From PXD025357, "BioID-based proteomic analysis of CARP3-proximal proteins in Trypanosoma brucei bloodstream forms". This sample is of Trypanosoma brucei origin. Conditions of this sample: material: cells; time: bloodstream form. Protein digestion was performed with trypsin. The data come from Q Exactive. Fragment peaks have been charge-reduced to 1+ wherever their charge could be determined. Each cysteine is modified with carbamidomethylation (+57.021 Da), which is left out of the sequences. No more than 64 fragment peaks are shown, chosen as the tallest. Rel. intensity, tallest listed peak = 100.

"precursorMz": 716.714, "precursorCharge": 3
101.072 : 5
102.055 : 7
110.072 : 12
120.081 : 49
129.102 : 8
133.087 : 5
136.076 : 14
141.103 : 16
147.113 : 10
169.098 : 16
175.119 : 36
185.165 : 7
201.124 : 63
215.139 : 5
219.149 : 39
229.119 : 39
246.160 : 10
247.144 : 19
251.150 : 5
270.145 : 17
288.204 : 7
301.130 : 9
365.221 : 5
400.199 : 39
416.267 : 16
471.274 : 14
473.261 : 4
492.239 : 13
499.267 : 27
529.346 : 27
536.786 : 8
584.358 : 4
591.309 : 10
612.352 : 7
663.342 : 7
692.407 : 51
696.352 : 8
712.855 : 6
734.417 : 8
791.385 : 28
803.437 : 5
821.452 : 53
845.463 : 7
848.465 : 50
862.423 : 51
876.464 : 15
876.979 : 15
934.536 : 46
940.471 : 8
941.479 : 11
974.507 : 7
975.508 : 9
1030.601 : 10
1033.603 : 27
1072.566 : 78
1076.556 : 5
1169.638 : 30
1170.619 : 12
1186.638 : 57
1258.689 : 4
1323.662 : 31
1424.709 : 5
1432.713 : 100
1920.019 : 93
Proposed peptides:
1. VEPATLLTHNPLAEAVMWR | high
Theoretical neutral mass: 2147.1197 Da
Matched intensity: 37%
From protein: Nuclear pore complex protein (Tb11.02.0460, Q386L6)
Location: 535-553
Protein's organism: Trypanosoma brucei
Observed mass: 2147.120 Da
Order taken from the database: V1-E2, P3-A4, T5-L7, H9-N10, E14-A15, M17-W18
Fragment ions:
101.072 : 5 <unknown>
102.055 : 7 <imm E>
110.072 : 12 <imm H>
120.081 : 49 <unknown>
129.102 : 8 <unknown>
133.087 : 5 <unknown>
136.076 : 14 <unknown>
141.103 : 16 <unknown>
147.113 : 10 <unknown>
169.098 : 16 <unknown>
175.119 : 36 <y(1)>
185.165 : 7 <unknown>
201.124 : 63 <a(2)>
215.139 : 5 <unknown>
219.149 : 39 <unknown>
229.119 : 39 <b(2)>
246.160 : 10 <unknown>
247.144 : 19 <unknown>
251.150 : 5 <unknown>
270.145 : 17 <PAT internal>
288.204 : 7 <unknown>
301.130 : 9 <unknown>
365.221 : 5 <unknown>
400.199 : 39 <unknown>
416.267 : 16 <unknown>
471.274 : 14 <unknown>
473.261 : 4 <unknown>
492.239 : 13 <y(3)>
499.267 : 27 <unknown>
529.346 : 27 <unknown>
536.786 : 8 <y(9)++>
584.358 : 4 <unknown>
591.309 : 10 <y(4)>
612.352 : 7 <unknown>
663.342 : 7 <unknown>
692.407 : 51 <unknown>
696.352 : 8 <unknown>
712.855 : 6 <y(12)++>
734.417 : 8 <unknown>
791.385 : 28 <y(6)>
803.437 : 5 <unknown>
821.452 : 53 <unknown>
845.463 : 7 <unknown>
848.465 : 50 <unknown>
862.423 : 51 <y(7)>
876.464 : 15 <y(15)++>
876.979 : 15 <unknown>
934.536 : 46 <unknown>
940.471 : 8 <unknown>
941.479 : 11 <unknown>
974.507 : 7 <unknown>
975.508 : 9 <y(8)>
1030.601 : 10 <unknown>
1033.603 : 27 <unknown>
1072.566 : 78 <y(9)>
1076.556 : 5 <unknown>
1169.638 : 30 <unknown>
1170.619 : 12 <unknown>
1186.638 : 57 <unknown>
1258.689 : 4 <unknown>
1323.662 : 31 <y(11)>
1424.709 : 5 <y(12)>
1432.713 : 100 <unknown>
1920.019 : 93 <y(17)>